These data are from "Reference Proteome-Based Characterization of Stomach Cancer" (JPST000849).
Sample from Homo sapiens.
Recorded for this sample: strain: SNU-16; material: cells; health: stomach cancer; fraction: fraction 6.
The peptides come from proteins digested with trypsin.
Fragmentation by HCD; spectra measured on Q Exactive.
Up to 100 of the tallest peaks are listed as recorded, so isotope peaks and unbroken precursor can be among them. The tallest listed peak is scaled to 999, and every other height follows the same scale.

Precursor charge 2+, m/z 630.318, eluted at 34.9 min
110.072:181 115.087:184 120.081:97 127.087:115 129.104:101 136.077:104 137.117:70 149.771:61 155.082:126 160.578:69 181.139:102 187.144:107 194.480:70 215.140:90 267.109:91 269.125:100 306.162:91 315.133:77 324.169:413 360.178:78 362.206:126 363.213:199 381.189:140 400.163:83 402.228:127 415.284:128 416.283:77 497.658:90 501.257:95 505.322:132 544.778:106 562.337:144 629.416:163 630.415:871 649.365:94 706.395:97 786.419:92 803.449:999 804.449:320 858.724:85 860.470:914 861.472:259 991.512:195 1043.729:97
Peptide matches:
  GGGPMGPGSGPNLR[Label:13C(6)] (confidence 99%)
Modifications: a heavy SILAC label on R14 | Intensity explained: 50% | Bond coverage: 9 of 13 | From protein: Decreased expression in renal and prostate cancer protein (DERPC, P0CG12) | Position in protein: 173-186 | Neutral mass: 1258.621 Da | Residues the ladder does not order: P11-L13
Annotated peaks:
  803.45 y8
  860.47 y9
  804.45 y8 iso1
  861.47 y9 iso1
  991.51 y10
  562.34 y5
  505.32 y4
  402.23 y8 2+
  155.08 internal GP
  127.09 internal GP-CO
  544.78 y11 2+
  181.14 y1
  269.13 b4
  706.40 y7
  649.37 y6
  786.42 y8-NH3
  400.16 b5